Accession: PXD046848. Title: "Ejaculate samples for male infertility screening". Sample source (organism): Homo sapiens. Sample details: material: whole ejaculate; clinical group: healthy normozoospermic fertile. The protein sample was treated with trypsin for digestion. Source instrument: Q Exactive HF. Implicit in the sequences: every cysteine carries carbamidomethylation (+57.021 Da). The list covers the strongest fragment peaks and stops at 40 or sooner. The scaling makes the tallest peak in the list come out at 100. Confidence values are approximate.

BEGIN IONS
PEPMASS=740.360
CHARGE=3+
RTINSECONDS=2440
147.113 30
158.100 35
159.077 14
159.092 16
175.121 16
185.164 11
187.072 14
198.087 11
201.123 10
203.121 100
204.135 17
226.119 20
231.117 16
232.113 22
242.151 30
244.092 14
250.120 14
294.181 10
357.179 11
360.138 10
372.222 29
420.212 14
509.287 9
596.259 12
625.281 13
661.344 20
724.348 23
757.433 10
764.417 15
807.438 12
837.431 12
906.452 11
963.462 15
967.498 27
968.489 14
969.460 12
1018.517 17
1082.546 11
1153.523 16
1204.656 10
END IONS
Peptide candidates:
1. MVNGQEELHVISM(+15.99)ETTSIGK - highly likely, 90%
Mods: oxidation on M13
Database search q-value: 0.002
Fragment assignments: 147.113 = y1, 203.121 = a2, 204.135 = y2, 231.117 = b2, 969.460 = y9, 1082.546 = y10